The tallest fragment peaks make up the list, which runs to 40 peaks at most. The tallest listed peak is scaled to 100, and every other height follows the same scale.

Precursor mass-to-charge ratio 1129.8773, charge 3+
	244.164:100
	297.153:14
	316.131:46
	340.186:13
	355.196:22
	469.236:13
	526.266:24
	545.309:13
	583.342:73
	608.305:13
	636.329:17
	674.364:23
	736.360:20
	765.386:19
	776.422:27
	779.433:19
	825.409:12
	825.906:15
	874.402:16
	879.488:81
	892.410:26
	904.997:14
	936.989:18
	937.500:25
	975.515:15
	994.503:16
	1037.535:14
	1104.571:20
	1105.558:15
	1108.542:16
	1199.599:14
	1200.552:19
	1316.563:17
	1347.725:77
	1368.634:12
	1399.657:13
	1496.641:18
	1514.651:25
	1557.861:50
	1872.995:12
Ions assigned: 244.164 y2, 297.153 int. AQP, 316.131 int. PAM(+15.99), 340.186 int. PLE, 355.196 y3-H2O, 469.236 int. PQKD, 526.266 int. PAM(+15.99)PL, 583.342 y5, 608.305 b7, 636.329 int. PAQPLE, 674.364 y12++, 736.360 b8, 779.433 y14++, 879.488 y8, 892.410 b10-H3PO4, 904.997 y17-CH4SO++, 936.989 y17++, 994.503 y9, 1347.725 y12, 1496.641 b15-H2O, 1514.651 b15, 1557.861 y14, 1872.995 y17
Candidates, best first:
1. TPGPPSAQSS(+79.97)PIDAQPAM(+15.99)PLPQKDPAQPLEPK as its M+1 isotope (confidence 0.60)
2. TPGPPSAQS(+79.97)SPIDAQPAM(+15.99)PLPQKDPAQPLEPK as its M+1 isotope (confidence 0.15)
3. TPGPPSAQS(+79.97)SPIDAQ(+0.98)PAM(+15.99)PLPQKDPAQPLEPK (confidence 0.05)
4. other (confidence 0.20)

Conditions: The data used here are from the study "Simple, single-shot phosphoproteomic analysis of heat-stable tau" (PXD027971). Organisms in this study: Macaca mulatta and Rattus norvegicus. Recorded for this sample: material: dorsolateral prefrontal cortex; time: 25.3 years of age; age group: aged; extract: heat-stable fraction, TiO2 phosphopeptide enrichment. The protease here was trypsin. The peptides were measured on Q Exactive.